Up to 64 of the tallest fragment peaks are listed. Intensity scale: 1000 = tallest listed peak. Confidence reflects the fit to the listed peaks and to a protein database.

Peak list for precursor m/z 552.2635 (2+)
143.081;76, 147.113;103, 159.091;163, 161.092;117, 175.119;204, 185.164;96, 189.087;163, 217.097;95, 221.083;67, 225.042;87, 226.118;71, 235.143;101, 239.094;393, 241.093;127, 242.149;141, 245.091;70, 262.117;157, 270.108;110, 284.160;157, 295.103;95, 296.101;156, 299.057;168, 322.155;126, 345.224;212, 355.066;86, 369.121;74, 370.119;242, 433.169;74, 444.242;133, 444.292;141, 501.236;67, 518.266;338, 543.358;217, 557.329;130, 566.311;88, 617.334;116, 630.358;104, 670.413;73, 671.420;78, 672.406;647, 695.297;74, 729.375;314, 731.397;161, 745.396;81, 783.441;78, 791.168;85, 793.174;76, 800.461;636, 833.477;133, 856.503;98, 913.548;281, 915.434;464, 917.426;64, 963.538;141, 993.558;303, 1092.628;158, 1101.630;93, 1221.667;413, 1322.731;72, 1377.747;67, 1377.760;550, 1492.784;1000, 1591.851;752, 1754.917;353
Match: STGEYMFIR (0.90)
Formula: C49H74N12O15S | Source protein: Cubilin (CUBN, O60494) | Species: Homo sapiens
Peak identities: {"161.092": "a2", "175.119": "y1", "189.087": "b2", "566.311": "y4", "729.375": "y5", "915.434": "y7"}

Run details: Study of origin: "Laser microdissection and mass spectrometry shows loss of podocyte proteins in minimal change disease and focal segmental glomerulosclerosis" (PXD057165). Source species: Homo sapiens. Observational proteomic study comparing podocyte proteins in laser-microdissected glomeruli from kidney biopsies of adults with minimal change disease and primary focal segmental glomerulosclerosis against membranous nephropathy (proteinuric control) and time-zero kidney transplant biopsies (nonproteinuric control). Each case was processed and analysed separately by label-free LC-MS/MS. Sample conditions: material: kidney glomeruli (laser-microdissected, FFPE biopsy); clinical group: membranous nephropathy. The sample was digested using trypsin. These spectra were measured on Q Exactive.